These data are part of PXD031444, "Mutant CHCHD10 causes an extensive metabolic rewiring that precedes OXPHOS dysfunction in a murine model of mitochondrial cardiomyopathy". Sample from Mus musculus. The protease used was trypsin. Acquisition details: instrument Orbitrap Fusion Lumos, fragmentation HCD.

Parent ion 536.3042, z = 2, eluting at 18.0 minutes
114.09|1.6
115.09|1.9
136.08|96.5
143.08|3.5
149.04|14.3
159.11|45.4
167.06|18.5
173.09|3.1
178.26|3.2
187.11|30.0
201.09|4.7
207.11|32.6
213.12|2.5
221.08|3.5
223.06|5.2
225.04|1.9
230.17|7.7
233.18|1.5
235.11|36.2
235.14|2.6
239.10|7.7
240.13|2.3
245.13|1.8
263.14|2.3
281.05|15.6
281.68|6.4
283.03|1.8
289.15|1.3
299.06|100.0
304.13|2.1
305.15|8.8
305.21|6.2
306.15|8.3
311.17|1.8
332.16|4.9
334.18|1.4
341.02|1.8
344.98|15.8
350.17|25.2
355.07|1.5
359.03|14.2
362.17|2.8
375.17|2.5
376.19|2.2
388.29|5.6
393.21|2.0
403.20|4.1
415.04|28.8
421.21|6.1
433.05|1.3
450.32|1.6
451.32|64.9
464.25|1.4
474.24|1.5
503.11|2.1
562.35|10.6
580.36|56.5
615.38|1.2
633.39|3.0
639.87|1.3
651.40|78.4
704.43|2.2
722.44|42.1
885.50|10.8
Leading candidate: SVYAAEK[+304.2071] [0.98]
Chemical formula: C42[13C]7H79N9[15N]2O15 | Theoretical neutral mass: 1070.5933 Da | Error: +0.5 ppm | Share of listed intensity explained: 67% | Bond coverage: 5 of 6 | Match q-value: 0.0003 | Observed mass: 1070.594 Da | Order not shown by the fragments: S1-V2
Marked peaks:
int. AA-CO 115.09
imm Y 136.08
int. AA 143.08
a2 159.11
int. AE-CO 173.09
b2 187.11
int. AE 201.09
int. YA-CO 207.11
int. YA 235.11
int. VY-CO 235.14
int. VY 263.14
whole tag 305.21
int. YAA 306.15
b3-H2O 332.16
int. VYA 334.18
b3 350.17
a4 393.21
b4-H2O 403.20
b4 421.21
y1 451.32
b5-H2O 474.24
y2-H2O 562.35
y2 580.36
y3-H2O 633.39
y3 651.40
y4-H2O 704.43
y4 722.44
y5 885.50